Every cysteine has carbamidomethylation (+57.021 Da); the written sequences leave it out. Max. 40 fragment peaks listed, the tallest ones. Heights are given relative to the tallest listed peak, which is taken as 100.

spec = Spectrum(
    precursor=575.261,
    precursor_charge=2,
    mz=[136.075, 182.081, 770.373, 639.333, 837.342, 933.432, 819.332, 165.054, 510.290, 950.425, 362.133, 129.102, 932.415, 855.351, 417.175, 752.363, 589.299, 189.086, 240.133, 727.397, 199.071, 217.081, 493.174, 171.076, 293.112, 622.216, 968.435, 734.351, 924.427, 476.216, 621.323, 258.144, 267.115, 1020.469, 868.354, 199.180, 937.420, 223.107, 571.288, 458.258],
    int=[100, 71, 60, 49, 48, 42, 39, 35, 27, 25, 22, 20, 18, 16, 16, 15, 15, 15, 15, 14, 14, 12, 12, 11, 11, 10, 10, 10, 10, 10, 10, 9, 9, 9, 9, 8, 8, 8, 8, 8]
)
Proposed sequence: ESYMEKSLY (99%)
PTMs: none
Elemental formula: C51H76N10O18S
Monoisotopic mass: 1148.5060 Da
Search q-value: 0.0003
Measured neutral mass: 1148.507 Da
Order not fixed by the main ion series: K6-S7
Peaks accounted for: imm(Y) = 136.075; y1 = 182.081; y6 = 770.373; y5 = 639.333; b7-18 = 837.342; y7 = 933.432; y4 = 510.290; b8-18 = 950.425; b3-18 = 362.133; b7 = 855.351; y6-18 = 752.363; a2 = 189.086; int EK-18 = 240.133; b2-18 = 199.071; b2 = 217.081; b4-18 = 493.174; b5-18 = 622.216; b8 = 968.435; int MEKS = 476.216; y5-18 = 621.323; int EK = 258.144; y8 = 1020.469; int EKSL = 458.258

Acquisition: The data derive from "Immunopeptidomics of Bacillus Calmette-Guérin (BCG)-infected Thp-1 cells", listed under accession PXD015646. Sample details: organism: Homo sapiens infected with Mycobacterium bovis BCG; strain: THP-1; material: macrophage-like cells (PMA-differentiated); treatment: infection with BCG-GFP; extract: HLA class I-bound peptides (W6/32 immunoprecipitation); fraction: pooled odd HPLC fractions. No digest: the peptides were measured without adding a protease. Instrument = Orbitrap Fusion Lumos.